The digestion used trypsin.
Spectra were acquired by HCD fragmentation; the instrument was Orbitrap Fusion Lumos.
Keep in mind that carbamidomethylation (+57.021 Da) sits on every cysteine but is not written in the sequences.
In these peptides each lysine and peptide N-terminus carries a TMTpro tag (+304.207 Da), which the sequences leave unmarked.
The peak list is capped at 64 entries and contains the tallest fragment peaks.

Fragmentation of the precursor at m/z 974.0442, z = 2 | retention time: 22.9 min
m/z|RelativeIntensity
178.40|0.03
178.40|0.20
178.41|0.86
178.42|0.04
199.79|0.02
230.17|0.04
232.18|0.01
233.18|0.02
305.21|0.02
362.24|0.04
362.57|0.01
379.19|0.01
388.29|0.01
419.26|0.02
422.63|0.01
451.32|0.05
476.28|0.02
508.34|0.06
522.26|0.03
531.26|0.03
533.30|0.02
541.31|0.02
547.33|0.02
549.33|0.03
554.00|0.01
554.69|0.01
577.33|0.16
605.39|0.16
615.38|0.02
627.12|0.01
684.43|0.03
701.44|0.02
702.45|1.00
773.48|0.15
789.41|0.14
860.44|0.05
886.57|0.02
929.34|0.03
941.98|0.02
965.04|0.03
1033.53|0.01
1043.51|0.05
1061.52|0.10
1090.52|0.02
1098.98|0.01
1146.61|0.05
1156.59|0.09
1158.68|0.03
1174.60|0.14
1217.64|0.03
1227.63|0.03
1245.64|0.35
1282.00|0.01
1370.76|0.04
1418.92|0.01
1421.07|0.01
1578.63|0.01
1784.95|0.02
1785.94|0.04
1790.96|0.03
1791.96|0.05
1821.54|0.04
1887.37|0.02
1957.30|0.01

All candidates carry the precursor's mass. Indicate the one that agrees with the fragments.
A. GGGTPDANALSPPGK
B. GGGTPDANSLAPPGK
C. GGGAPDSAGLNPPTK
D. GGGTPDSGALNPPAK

Candidate B, GGGTPDANSLAPPGK. In terms of matched b and y ions, the counts are 13 for A, 17 for B, 4 for C and 8 for D.

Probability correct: 99%
Fragment ions:
  702.45 y4
  1245.64 b11
  577.33 b4
  605.39 y3
  773.48 y5
  789.41 b6
  1174.60 b10
  1061.52 b9
  1156.59 b10-H2O
  508.34 y2
  1146.61 a10
  860.44 b7
  1043.51 b9-H2O
  451.32 y1
  362.24 b1
  1370.76 y11
  549.33 a4
  1217.64 a11
  1227.63 b11-H2O
  965.04 parent-H2O++
  684.43 y4-H2O
  1158.68 y9
  305.21 intact tag
  419.26 b2
  476.28 b3
  886.57 y6
  1033.53 a9